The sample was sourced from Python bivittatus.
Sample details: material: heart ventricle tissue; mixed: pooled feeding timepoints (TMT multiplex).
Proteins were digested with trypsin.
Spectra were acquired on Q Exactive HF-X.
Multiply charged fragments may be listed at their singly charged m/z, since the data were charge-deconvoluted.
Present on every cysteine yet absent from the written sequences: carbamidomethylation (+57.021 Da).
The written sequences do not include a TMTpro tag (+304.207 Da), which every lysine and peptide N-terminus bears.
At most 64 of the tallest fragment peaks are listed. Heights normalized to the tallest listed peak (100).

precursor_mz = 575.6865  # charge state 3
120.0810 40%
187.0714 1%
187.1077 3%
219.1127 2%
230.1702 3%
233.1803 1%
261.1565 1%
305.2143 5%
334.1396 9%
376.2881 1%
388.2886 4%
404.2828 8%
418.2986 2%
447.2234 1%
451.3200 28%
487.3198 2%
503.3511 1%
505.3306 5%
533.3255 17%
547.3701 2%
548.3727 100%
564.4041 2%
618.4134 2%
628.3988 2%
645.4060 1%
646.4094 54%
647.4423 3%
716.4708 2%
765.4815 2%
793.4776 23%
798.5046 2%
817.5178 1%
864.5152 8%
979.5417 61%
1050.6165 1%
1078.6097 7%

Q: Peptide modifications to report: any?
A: No, there is none to report.

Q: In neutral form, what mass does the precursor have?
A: A neutral mass of 1724.038 Da follows from (m/z − 1.00728) × 3.

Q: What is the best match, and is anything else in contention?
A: {"VELFADVVPK": 0.99}

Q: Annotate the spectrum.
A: imm. F 120.08 | internal AD 187.07 | internal FA 219.11 | cleaved tag 305.21 | internal FAD 334.14 | a1 376.29 | b1 404.28 | internal LFAD 447.22 | y1 451.32 | a2 505.33 | b2 533.33 | y2 548.37 | a3 618.41 | b3-18 628.40 | b3 646.41 | y3 647.44 | a4 765.48 | b4 793.48 | b5 864.52 | b6 979.54 | a7 1050.62 | b7 1078.61

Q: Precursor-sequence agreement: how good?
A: Calc. m/z 575.6863, error +0.4 ppm.

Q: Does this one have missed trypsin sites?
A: Missed cleavages: none.

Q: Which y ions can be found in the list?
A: y1, y2 and y3.